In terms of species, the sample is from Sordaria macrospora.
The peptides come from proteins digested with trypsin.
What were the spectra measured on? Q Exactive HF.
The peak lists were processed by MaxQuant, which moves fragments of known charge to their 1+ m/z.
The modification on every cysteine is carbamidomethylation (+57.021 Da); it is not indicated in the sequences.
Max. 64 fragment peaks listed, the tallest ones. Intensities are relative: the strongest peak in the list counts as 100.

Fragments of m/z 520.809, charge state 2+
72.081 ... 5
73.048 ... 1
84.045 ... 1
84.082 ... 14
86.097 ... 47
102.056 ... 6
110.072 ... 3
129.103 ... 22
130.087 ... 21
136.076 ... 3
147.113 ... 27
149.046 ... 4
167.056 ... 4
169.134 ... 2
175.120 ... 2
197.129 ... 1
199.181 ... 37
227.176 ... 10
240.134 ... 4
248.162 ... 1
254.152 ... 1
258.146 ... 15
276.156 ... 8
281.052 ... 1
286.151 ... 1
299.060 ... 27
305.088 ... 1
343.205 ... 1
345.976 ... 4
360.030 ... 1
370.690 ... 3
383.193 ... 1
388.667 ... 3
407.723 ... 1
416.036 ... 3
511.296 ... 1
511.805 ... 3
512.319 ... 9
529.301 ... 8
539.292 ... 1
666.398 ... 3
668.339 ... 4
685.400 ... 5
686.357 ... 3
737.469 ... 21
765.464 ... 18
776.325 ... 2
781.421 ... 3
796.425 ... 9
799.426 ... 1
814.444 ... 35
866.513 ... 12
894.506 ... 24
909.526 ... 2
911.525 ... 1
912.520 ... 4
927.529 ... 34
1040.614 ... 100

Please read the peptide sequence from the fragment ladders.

In neutral form, the 2+ precursor at m/z 520.809 has a mass of 1039.603 Da.

y series from the C-terminal end, starting value H2O + H+ (19.018):
y1 147.113: +128.095 = K
y2 276.156: +129.043 = E
y? 529.301: +253.145 = a gap that fits P + R (order open)
y? 685.400: +156.099 = R
y? 814.444: +129.044 = E
y? 927.529: +113.085 = L/I
Remaining mass between the last y ion and MH+: 113.08 = L/I

b ladder as read from the N-terminus, with a proton (1.007) as the base:
b2 227.176: +226.169 = perhaps L/I + L/I
b4 512.319: +285.143 = a gap that fits E + R, or V + W (order open)
b6 666.398: +154.079 = a gap that fits G + P (order open)
b7 765.464: +99.066 = V
b8 894.506: +129.042 = E
Remainder from the last b ion to MH+ minus water: 128.09 = K

Result: LLER[154.079]VEK, incomplete where a mass is shown. L stands for leucine or isoleucine, which have the same mass.

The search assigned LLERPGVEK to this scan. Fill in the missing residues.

154.079: PG, 154.074 by calculation
Peptide mass: 1039.603 Da (calculated).

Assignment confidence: secure, 99%
Fragment ions:
- immonium V, 72.081
- immonium E-18, 84.045
- immonium K-17, 84.082
- immonium L/I, 86.097
- immonium E, 102.056
- y1-18, 129.103
- y1-17, 130.087
- y1, 147.113
- a2, 199.181
- b2, 227.176
- internal PGV, 254.152
- y2-18, 258.146
- y2, 276.156
- internal ER, 286.151
- y6^2+, 343.205
- internal PGVE, 383.193
- y7^2+, 407.723
- precursor-18^2+, 511.805
- b4, 512.319
- y5, 529.301
- b6, 666.398
- y6, 685.400
- a7, 737.469
- b7, 765.464
- y7-18, 796.425
- y7, 814.444
- a8, 866.513
- b8, 894.506
- y8, 927.529
- precursor, 1040.614